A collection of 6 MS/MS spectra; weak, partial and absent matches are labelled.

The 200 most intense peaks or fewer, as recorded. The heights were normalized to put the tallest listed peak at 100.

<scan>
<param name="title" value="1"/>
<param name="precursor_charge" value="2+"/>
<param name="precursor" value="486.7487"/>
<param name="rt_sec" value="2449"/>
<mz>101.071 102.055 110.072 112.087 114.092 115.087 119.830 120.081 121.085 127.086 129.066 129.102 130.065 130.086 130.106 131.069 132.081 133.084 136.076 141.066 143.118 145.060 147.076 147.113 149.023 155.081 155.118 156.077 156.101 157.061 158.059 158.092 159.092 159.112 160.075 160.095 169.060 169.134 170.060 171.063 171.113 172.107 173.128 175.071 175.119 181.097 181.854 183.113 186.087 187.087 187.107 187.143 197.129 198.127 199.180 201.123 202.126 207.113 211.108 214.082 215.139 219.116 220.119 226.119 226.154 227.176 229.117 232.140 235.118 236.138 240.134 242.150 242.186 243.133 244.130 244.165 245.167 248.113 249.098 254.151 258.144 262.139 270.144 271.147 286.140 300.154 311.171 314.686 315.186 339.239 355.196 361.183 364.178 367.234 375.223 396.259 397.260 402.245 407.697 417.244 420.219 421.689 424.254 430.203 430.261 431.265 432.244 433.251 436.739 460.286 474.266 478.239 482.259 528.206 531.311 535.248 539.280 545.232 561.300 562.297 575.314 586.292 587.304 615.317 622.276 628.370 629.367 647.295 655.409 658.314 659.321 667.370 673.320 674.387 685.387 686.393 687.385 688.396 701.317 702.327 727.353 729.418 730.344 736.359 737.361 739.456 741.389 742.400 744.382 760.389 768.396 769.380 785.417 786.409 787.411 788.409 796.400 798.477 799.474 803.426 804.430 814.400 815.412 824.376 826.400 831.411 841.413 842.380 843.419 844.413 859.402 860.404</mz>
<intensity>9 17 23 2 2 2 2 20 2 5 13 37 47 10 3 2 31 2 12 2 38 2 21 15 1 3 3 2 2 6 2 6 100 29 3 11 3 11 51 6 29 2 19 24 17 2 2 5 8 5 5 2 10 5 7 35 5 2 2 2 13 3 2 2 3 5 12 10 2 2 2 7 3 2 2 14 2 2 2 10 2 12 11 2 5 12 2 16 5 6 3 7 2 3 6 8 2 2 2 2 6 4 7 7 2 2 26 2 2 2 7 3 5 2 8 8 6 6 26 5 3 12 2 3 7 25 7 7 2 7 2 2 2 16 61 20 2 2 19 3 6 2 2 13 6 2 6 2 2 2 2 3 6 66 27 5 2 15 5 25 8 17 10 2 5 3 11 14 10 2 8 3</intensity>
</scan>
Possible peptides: no confident match
Neutral mass: 971.483 Da

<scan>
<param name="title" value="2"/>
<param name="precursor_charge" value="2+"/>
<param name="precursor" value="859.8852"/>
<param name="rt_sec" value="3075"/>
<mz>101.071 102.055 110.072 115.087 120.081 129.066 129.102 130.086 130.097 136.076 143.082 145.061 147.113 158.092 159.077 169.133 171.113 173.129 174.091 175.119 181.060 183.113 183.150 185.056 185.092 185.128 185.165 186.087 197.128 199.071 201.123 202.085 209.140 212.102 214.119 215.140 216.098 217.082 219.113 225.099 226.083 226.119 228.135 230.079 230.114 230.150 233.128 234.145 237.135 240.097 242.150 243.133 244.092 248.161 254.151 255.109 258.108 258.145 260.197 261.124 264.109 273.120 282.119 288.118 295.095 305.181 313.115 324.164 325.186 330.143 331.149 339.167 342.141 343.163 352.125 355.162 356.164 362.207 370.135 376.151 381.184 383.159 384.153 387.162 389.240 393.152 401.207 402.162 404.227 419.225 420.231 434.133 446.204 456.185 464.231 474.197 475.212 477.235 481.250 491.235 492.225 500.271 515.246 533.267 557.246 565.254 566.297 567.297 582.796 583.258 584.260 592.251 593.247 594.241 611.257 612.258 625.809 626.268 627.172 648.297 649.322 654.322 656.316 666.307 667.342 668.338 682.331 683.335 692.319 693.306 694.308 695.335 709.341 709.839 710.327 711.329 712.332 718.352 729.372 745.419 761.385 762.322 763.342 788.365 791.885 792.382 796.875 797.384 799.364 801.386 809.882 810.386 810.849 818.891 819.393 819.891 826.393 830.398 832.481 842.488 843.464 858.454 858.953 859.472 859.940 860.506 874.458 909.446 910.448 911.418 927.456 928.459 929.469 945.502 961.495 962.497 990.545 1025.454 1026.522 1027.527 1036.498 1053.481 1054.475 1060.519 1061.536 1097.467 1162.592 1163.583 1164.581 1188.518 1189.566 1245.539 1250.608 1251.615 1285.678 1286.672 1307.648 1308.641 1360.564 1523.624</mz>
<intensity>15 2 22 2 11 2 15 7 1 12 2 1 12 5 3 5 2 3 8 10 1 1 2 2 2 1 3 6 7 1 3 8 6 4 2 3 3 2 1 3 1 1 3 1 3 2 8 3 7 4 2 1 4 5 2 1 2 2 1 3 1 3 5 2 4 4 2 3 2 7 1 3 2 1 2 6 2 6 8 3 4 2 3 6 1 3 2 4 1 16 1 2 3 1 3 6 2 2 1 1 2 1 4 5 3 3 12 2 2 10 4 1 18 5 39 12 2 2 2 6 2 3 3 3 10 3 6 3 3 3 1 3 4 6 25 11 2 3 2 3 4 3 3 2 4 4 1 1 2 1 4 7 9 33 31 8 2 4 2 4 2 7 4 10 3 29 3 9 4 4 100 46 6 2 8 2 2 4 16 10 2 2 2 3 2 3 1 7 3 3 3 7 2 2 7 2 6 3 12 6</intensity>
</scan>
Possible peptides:
1. VPYNGYNSEEYLDR (probable)
Modifications: none
Neutral mass: 1717.756 Da
Annotated peaks:
* 102.055 = immonium E
* 136.076 = immonium Y
* 158.092 = y1-NH3
* 169.133 = a2
* 175.119 = y1
* 197.128 = b2
* 273.120 = y2-NH3
* 566.297 = y4
* 567.297 = y4 13C
* 695.335 = y5
* 911.418 = y7
* 1025.454 = y8
* 1188.518 = y9
* 1245.539 = y10

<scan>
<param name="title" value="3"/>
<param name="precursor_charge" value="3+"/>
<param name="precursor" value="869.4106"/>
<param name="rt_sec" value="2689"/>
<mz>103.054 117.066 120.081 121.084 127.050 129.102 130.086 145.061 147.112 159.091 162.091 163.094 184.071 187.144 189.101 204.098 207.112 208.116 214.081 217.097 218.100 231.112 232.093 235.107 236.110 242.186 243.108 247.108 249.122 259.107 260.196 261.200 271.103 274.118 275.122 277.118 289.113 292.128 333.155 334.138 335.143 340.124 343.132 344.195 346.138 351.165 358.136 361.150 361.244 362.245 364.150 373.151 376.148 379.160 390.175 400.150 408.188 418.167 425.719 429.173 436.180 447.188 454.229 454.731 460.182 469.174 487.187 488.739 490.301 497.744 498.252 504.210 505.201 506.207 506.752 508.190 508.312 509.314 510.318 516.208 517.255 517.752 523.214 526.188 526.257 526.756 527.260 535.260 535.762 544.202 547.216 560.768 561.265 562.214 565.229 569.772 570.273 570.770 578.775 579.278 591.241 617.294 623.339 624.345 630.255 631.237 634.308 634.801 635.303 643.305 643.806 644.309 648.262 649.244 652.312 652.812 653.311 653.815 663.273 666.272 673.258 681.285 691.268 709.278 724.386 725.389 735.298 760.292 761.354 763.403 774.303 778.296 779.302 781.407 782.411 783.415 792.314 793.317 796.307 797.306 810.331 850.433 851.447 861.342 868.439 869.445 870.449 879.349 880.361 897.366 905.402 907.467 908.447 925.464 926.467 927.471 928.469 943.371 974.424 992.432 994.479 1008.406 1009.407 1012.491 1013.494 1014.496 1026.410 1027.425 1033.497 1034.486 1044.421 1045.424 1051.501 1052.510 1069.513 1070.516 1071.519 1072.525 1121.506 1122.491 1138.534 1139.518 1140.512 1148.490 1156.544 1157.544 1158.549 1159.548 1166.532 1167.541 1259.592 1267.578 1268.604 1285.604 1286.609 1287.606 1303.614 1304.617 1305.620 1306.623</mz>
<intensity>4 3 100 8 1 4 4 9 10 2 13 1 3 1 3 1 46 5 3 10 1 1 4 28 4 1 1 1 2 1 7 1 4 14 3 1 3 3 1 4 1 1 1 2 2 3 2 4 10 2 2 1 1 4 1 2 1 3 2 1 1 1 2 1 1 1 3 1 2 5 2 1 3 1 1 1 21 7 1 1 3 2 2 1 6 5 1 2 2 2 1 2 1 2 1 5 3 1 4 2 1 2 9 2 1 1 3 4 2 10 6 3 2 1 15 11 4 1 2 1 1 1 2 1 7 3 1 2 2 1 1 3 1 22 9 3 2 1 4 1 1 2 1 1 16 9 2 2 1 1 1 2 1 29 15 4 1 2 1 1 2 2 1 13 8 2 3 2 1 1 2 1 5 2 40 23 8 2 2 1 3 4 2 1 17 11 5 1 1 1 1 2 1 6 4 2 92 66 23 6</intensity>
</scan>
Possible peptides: none found
Neutral mass: 2605.210 Da

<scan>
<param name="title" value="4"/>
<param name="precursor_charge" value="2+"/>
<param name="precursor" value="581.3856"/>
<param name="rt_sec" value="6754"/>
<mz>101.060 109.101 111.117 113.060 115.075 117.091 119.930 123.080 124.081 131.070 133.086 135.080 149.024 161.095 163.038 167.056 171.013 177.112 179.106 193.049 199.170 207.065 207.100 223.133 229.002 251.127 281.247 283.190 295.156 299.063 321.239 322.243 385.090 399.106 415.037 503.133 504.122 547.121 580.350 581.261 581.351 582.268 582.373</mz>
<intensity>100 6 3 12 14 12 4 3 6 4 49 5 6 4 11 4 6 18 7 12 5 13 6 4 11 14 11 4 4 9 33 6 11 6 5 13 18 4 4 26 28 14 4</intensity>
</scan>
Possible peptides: no peptide assigned
Neutral mass: 1160.757 Da

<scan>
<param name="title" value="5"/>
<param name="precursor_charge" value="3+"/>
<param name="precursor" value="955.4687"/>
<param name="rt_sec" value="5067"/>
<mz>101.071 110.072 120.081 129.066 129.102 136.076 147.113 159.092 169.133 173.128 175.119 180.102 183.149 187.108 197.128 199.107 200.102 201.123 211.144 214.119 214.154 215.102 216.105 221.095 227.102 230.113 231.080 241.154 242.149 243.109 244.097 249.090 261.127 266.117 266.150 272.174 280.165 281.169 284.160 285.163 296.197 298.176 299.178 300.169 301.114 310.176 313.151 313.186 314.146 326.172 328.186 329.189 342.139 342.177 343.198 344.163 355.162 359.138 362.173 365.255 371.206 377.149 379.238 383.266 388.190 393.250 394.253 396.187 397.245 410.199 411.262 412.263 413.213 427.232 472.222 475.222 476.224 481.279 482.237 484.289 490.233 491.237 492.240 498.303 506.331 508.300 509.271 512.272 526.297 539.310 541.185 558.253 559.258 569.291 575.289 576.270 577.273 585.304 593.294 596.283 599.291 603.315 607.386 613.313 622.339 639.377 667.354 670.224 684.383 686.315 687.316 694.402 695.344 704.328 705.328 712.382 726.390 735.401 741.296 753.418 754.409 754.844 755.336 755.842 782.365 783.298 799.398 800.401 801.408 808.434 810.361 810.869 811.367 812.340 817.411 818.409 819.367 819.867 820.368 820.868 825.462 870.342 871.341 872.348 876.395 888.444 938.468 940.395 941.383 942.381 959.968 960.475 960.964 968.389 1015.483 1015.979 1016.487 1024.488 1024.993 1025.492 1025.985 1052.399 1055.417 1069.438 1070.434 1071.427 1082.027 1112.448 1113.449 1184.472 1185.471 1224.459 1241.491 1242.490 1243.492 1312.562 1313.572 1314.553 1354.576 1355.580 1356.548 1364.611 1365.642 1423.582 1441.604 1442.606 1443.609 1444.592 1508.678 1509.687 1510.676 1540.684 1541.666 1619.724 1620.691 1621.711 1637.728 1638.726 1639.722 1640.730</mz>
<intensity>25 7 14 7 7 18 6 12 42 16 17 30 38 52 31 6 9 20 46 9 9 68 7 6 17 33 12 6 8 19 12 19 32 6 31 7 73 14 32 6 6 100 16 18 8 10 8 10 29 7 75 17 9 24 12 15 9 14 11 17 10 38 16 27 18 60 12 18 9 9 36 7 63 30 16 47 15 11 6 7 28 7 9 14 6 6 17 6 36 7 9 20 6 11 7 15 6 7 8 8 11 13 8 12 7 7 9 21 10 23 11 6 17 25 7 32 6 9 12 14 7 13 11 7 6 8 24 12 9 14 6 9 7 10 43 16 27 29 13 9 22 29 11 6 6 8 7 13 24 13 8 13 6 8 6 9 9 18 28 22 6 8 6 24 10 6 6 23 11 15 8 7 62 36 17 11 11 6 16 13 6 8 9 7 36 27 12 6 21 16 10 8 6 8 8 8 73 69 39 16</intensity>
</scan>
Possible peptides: unassigned
Neutral mass: 2863.384 Da

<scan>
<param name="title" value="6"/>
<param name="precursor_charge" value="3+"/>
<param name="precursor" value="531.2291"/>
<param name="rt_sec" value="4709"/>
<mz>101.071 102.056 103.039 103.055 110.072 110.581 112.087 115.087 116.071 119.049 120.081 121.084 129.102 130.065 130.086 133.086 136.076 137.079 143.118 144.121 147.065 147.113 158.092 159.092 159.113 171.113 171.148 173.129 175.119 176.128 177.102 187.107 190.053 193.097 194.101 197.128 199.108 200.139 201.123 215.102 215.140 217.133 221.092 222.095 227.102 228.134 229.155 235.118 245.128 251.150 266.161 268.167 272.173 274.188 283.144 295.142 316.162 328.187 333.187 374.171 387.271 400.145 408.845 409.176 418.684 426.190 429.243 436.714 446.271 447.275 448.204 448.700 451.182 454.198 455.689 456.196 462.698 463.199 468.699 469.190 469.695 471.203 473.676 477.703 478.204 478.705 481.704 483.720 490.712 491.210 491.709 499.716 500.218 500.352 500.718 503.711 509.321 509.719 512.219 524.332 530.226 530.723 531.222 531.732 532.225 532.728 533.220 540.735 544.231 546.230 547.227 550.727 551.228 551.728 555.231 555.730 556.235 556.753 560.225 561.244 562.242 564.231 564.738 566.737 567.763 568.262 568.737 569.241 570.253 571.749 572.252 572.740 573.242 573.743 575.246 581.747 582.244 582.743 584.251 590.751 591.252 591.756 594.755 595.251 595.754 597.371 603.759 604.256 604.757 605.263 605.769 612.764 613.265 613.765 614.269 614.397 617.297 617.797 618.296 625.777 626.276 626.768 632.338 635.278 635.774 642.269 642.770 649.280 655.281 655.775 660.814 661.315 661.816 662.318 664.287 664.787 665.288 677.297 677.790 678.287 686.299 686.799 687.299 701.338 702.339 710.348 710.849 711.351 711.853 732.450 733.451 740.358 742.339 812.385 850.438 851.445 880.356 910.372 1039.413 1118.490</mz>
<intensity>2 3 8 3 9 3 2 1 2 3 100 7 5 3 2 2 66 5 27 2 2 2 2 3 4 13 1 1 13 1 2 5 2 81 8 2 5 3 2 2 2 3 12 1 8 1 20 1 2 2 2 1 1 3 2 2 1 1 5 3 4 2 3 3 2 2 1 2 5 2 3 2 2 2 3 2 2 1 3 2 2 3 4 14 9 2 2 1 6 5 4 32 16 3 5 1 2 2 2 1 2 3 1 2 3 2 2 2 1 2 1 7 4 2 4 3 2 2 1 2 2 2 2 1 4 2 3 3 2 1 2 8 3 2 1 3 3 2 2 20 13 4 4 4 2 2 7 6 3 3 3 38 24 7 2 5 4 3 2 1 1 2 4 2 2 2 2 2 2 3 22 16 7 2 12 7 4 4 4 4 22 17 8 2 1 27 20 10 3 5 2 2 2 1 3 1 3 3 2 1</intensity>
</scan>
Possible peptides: unidentified
Neutral mass: 1590.665 Da

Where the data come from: The analysed material came from Drosophila melanogaster. Enzyme: trypsin. These are HCD spectra acquired on Q Exactive.